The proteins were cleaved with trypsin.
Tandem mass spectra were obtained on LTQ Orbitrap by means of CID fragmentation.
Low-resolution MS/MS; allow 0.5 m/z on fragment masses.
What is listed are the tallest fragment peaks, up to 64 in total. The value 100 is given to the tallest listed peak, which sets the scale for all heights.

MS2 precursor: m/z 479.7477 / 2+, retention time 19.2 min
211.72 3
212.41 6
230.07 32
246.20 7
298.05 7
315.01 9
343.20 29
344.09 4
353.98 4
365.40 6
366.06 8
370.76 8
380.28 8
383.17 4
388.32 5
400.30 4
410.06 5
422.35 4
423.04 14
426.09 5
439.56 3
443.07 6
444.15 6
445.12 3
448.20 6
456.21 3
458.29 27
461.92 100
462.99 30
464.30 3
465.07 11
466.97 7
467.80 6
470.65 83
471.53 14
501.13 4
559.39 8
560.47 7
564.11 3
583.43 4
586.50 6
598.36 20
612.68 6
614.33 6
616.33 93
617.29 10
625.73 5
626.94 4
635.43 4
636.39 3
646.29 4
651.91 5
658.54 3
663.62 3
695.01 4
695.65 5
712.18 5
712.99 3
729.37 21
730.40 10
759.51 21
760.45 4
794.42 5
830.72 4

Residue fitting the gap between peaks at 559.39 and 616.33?
The match is glycine (G): gap 56.94, residue mass 57.02.

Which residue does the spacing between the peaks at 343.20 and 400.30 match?
It works out to 57.10, which fits glycine (G) (residue mass 57.02).

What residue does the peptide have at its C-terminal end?
That is lysine (K).

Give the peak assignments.
230.07: b2 | 246.20: y2 | 343.20: b3 | 383.17: b4-NH3 | 400.30: b4 | 458.29: y4 | 470.65: precursor-H2O 2+ | 559.39: y5 | 598.36: b6 or y6-H2O | 616.33: y6 | 617.29: y6 isotope | 729.37: y7 | 730.40: y7 isotope | 794.42: b8-H2O

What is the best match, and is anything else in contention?
1. DNLGTPDVK 0.99

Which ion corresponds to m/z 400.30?
m/z 400.30: b4, the first 4 residues (DNLG), charge 1+.

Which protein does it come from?
type I protein arginine methyltransferase (TB927.1.4690, Q4GYA9), residues 146 to 154.

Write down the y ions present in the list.
y2, y4, y5, y6 and y7.